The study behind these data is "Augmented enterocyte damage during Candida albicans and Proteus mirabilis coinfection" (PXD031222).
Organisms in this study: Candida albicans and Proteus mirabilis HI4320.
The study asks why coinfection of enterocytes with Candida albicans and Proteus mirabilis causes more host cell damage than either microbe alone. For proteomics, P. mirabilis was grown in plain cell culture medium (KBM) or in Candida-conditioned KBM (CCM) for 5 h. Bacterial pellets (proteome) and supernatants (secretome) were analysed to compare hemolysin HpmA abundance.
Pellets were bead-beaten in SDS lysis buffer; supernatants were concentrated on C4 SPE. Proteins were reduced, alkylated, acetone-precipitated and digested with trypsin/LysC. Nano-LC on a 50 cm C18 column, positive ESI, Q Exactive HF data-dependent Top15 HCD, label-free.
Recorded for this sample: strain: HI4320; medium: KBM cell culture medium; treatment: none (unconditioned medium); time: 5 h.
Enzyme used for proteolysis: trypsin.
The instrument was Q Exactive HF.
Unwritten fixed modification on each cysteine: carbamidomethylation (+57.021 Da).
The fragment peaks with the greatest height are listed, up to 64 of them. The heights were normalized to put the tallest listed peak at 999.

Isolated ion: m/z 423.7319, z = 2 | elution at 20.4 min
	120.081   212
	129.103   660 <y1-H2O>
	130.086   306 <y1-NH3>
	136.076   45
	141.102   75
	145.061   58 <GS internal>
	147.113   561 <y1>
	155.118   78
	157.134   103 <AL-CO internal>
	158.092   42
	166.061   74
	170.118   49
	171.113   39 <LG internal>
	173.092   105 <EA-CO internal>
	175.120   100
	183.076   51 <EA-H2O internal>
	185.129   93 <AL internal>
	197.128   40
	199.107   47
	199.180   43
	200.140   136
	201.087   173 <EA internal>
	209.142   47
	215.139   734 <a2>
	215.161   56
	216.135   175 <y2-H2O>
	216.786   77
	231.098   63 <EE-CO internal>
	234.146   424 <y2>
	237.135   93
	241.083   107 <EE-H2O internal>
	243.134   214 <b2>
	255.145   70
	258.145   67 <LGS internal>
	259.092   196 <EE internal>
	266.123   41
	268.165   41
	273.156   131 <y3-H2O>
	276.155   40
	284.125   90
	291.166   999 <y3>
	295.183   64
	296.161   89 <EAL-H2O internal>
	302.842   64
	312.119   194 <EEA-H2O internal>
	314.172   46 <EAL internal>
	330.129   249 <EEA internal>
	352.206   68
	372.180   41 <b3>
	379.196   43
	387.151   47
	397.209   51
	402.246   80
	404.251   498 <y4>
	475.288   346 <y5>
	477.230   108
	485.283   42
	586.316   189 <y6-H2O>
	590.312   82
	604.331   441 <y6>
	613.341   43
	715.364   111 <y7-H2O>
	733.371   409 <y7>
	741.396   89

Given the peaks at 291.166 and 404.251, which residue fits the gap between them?
Taking the difference yields 113.085, in agreement with leucine or isoleucine (L/I), residue mass 113.084.

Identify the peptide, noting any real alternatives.
IEEALGSK
Estimated probability: 0.99
Other possibilities: -

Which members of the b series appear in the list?
b2 and b3.

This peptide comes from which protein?
Enolase (eno, B4EUF7, Proteus mirabilis), residues 413 to 420.